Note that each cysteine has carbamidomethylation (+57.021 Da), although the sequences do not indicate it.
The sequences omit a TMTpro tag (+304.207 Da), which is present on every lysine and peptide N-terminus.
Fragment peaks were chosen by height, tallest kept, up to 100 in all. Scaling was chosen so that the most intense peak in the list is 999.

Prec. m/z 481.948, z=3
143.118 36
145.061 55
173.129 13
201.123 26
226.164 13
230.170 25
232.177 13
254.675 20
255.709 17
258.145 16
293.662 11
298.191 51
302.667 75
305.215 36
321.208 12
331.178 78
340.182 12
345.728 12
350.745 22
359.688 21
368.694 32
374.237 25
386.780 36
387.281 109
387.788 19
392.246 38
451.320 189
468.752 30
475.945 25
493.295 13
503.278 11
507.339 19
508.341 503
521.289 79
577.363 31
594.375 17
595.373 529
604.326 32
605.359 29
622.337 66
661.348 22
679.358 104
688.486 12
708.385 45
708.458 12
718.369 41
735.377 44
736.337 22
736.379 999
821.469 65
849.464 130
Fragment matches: y1 = 451.320, y1^2 = 226.164, y2 = 508.341, y2^2 = 254.675, y3 = 595.373, y3^2 = 298.191, y4 = 708.458, b1 = 392.246, b2 = 521.289, b3 = 622.337, b4 = 679.358, b5 = 736.379, b6 = 849.464, y3-H2O = 577.363, y4-H2O^2 = 345.728, y5-H2O^2 = 374.237, b2-H2O = 503.278, b3-H2O = 604.326, b4-H2O = 661.348, b5-H2O = 718.369, a2 = 493.295, a5 = 708.385, a6 = 821.469, parent-H2O^3 = 475.945, SG internal = 145.061, LS-CO internal = 173.129, LS internal = 201.123, GLS internal = 258.145, tag ion = 305.215
Leading candidate: SETGGLSGK, probability 99%
PTMs: only the fixed ones
Chemical formula: C49[13C]14H108N12[15N]4O21
Theoretical neutral mass: 1442.8226 Da
Cleavages seen: 8 of 8
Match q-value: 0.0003
Order not fixed by the main ion series: none

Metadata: Sample: Mus musculus. Protease: trypsin. The fragmentation method was HCD.